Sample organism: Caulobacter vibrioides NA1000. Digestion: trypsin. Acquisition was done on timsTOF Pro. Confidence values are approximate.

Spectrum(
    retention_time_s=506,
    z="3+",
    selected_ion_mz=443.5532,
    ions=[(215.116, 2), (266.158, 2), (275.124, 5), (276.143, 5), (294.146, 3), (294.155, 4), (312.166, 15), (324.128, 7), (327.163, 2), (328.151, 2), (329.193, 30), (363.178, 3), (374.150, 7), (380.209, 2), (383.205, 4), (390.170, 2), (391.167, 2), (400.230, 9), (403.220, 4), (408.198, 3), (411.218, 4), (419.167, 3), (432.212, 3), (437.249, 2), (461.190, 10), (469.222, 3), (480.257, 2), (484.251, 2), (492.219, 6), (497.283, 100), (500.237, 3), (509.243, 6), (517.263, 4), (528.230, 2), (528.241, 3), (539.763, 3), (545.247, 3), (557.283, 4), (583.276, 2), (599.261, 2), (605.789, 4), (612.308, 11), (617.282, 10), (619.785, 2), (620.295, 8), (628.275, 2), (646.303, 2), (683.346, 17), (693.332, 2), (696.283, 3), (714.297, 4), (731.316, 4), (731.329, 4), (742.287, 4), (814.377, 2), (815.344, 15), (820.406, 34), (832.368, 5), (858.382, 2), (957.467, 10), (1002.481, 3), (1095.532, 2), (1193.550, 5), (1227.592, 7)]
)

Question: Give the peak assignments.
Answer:
y3 +PGR 329.193
y4 +A 400.230
y5 +P 497.283
y6 +D 612.308
y7 +A 683.346
y8 +H 820.406
y9 +H 957.467
y11++ +GV 557.283
y12 +N 1227.592
b5 509.243
b6 +H 646.303
b8 +AD 832.368
y2-NH3 215.116
y3-NH3 312.166
y4-NH3 383.205
y5-NH3 480.257
y11-H2O 1095.532
y12-NH3++ 605.789
b5-NH3 492.219
b8-NH3 815.344
internal HH 275.124
internal GVH 294.155
internal HAD 324.128
internal NGVH 408.198
internal HHAD 461.190

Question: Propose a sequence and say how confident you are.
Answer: TNGVHHADPAPGR - 99%

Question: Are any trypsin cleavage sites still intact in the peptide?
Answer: No, none.